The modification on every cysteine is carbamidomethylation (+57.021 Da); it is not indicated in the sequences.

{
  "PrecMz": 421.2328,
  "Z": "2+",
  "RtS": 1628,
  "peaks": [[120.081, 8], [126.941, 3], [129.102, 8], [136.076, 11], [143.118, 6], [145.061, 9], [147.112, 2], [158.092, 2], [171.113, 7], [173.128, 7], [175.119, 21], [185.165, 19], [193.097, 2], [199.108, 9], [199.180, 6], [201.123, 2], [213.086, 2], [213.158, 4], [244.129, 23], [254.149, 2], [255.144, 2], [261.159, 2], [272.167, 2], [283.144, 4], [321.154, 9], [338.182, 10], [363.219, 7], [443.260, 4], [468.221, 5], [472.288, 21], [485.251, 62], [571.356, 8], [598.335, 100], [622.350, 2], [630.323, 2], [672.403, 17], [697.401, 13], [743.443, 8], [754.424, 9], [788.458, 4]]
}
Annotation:
| m/z | ion |
|---|---|
| 175.119 | y1 +R |
| 338.182 | y2 +Y |
| 485.251 | y3 +F |
| 598.335 | y4 +I |
| 697.401 | y5 +V |
| 754.424 | y6 +G |
| 145.061 | b2 +SG |
| 244.129 | b3 +V |
| 158.092 | y1-NH3 |
| 321.154 | y2-NH3 |
| 468.221 | y3-NH3 |
| 185.165 | int. VI-CO |
| 213.158 | int. VI |
| 261.159 | int. IF |
| 120.081 | immonium F |
| 136.076 | immonium Y |
Shortlist: {"SGVIFYR": "99%"}
Elemental formula: C40H60N10O10 | Mass error: +2.0 ppm | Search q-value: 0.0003 | Order not shown by the fragments: none

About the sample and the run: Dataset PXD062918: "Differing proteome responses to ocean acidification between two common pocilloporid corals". Source species: Stylophora pistillata. The study asks how two pocilloporid corals, Stylophora pistillata and Pocillopora damicornis, adjust their proteomes to ocean acidification. Colonies were kept for about two months in seawater at control (~480 ppm), moderate (~940 ppm) or high (~2800 ppm) pCO2, and whole-body tissue was analysed by label-free quantitative proteomics with three or more replicates per species and treatment. The sample: material: whole body tissue; treatment: seawater pCO2 ~940 ppm; time: 62 days; medium: seawater at 28 C; method: Q Exactive HF, label-free. Proteins were subjected to digestion with trypsin. Fragmented by HCD.